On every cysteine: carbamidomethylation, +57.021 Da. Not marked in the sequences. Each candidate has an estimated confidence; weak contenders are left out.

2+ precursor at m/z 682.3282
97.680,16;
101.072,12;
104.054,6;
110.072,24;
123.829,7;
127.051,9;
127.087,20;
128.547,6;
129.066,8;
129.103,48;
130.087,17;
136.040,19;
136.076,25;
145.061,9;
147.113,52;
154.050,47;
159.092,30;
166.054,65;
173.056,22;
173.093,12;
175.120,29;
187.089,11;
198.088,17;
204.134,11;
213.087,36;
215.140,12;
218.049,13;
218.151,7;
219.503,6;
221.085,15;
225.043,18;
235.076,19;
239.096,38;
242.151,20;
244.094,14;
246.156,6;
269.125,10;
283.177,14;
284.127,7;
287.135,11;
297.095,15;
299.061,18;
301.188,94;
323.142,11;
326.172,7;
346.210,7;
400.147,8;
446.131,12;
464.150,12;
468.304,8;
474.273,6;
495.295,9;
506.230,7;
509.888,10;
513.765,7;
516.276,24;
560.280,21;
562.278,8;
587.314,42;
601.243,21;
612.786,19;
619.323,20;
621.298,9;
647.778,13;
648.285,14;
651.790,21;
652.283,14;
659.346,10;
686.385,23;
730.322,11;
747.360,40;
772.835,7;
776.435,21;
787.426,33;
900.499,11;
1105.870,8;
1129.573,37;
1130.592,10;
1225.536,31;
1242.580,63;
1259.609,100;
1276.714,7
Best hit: SM[Oxidation]GGDITVASQPGK, probability 99%
PTMs: oxidation on M2
Molecular formula: C55H94N16O22S
Calculated monoisotopic mass: 1362.6449 Da
Intensity explained: 36%
Cleavages seen: 9 of 13
Observed mass: 1362.642 Da
Order taken from the database: S1-M2, G3-D5, S10-Q11
Peak identities:
- 1259.609: y13-NH3
- 301.188: y3
- 147.113: y1
- 129.103: y1-H2O
- 587.314: y6
- 1129.573: y12
- 787.426: y8
- 516.276: y5
- 686.385: y7
- 235.076: b2
- 130.087: y1-NH3
- 283.177: y3-H2O
- 101.072: imm Q
- 464.150: b5
- 446.131: b5-H2O
- 287.135: int(ASQ)
- 204.134: y2
- 900.499: y9
- 269.125: int(ASQ-H2O)
- 400.147: b5-CH4SO
- 104.054: imm M

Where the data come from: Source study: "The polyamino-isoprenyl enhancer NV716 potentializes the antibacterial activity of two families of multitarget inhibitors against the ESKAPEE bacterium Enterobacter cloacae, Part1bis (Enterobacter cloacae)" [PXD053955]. Sample source (organism): Enterobacter cloacae. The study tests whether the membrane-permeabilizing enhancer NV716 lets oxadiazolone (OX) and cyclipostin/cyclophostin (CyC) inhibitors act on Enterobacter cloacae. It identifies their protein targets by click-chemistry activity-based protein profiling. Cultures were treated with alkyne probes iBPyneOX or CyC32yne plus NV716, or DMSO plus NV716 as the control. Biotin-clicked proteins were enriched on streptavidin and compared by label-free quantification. Recorded for this sample: strain: ATCC 23355; material: cell lysate; extract: streptavidin enrichment of click-labelled proteins. Peptides were generated by digestion with trypsin. The data come from Q Exactive Plus. The peak lists were processed by MaxQuant, which moves fragments of known charge to their 1+ m/z.